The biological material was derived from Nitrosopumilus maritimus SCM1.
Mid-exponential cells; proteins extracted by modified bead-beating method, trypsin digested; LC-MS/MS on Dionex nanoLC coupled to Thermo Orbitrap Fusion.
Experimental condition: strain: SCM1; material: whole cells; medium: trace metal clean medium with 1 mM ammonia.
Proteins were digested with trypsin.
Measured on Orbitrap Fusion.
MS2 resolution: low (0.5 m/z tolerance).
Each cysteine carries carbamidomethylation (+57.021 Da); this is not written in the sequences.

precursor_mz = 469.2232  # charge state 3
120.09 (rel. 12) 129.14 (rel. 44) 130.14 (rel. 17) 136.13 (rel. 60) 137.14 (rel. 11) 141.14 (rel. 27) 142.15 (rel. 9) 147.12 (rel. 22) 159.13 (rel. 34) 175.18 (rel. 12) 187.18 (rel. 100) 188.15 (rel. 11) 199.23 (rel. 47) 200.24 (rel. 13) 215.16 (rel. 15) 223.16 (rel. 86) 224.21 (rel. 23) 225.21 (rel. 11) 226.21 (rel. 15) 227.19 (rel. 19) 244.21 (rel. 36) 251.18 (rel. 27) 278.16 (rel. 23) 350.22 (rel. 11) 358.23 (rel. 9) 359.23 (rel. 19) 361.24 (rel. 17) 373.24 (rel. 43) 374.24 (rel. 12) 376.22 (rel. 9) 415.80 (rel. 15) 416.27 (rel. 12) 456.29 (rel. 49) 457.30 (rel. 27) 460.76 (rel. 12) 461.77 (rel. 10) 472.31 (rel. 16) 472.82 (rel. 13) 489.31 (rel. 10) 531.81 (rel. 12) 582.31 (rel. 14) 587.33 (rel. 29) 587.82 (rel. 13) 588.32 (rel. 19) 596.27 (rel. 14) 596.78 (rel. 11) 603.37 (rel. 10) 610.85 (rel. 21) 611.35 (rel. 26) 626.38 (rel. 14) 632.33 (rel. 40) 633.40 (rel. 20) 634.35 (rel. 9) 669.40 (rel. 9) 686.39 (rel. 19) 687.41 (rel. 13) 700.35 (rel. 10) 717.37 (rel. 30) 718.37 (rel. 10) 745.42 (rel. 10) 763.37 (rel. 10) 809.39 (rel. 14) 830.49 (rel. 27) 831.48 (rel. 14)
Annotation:
129.14 → y(1)-H2O
147.12 → y(1)
187.18 → a(2)
215.16 → b(2)
244.21 → y(2)
358.23 → y(3)
489.31 → y(4)
531.81 → y(9)++
596.27 → y(10)++
626.38 → y(5)
763.37 → y(6)
Hits:
1) DVEGIEHHMNPK, probability 0.99
Modifications: none | Organism: Nitrosopumilus maritimus | Precursor neutral mass: 1404.648 Da